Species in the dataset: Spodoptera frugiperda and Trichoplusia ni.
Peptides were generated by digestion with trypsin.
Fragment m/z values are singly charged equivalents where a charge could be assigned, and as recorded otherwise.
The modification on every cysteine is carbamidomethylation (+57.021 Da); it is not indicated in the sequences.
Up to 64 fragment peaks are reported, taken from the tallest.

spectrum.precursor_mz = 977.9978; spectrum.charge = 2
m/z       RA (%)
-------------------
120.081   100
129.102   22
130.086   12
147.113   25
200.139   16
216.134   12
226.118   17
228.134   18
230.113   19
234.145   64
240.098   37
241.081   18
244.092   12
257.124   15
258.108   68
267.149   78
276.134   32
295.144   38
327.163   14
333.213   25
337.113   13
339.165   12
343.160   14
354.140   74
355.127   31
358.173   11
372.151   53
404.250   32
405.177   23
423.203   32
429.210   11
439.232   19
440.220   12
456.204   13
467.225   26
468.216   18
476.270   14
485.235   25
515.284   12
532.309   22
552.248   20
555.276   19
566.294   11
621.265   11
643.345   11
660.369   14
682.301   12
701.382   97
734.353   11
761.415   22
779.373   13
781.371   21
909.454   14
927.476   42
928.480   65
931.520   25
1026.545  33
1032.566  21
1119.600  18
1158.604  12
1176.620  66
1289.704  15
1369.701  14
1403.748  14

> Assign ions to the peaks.
147.113 y1, 234.145 y2, 333.213 y3, 404.250 y4, 532.309 y5, 660.369 y6, 761.415 y7, 931.520 y9, 1032.566 y10, 1119.600 y11, 1176.620 y12, 1289.704 y13, 1403.748 y14, 295.144 b2, 423.203 b3, 552.248 b4, 779.373 b6, 129.102 y1-H2O, 130.086 y1-NH3, 216.134 y2-H2O, 515.284 y5-NH3, 643.345 y6-NH3, 1158.604 y12-H2O, 267.149 a2, 200.139 NL-CO internal, 228.134 NL internal, 230.113 TQ internal, 240.098 QE-H2O internal, 244.092 EN internal, 257.124 QQ internal, 258.108 QE internal, 276.134 FQ internal, 354.140 QEN-H2O internal, 358.173 TQQ internal, 372.151 QEN internal, 405.177 FQE internal, 429.210 TQQA internal, 485.235 QENL internal, 120.081 imm F

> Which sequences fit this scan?
FFQENLGSTGLTQQAVSK
Confidence: 0.99